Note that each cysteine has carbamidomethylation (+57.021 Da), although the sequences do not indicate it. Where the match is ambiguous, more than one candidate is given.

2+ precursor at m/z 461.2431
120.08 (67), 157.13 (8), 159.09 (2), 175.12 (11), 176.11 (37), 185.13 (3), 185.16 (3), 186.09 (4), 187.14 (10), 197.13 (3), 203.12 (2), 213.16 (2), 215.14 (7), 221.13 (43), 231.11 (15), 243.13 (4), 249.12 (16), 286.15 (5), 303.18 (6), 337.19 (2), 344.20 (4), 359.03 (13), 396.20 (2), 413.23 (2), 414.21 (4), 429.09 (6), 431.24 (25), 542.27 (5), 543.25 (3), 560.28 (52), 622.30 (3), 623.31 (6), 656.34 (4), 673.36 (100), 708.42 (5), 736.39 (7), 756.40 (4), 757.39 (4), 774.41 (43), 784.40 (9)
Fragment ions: [(673.36, "y5"), (120.08, "imm(F)"), (560.28, "y4"), (774.41, "y6"), (221.13, "a2"), (431.24, "y3"), (249.12, "b2"), (231.11, "b2-H2O"), (175.12, "y1"), (187.14, "int. TL-CO"), (215.14, "int. TL"), (303.18, "y2"), (542.27, "y4-H2O"), (286.15, "y2-NH3"), (344.20, "b3-H2O"), (414.21, "y3-NH3"), (756.40, "y6-H2O"), (656.34, "y5-NH3"), (243.13, "int. LE"), (757.39, "y6-NH3"), (543.25, "y4-NH3"), (197.13, "int. TL-H2O"), (337.19, "y5^2+"), (413.23, "y3-H2O")]
Suggested sequence: FTLEQQR
Estimated probability: 50%
Runners-up: FTIEQQR (confidence 50%)

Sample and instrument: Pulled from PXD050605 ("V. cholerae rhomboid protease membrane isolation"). The sample comes from Vibrio cholerae O1 biovar El Tor str. N16961. Experimental condition: strain: N16961; material: membrane fraction; fraction: gel band 10. Enzyme: trypsin. The peptides were measured on Orbitrap Fusion Lumos.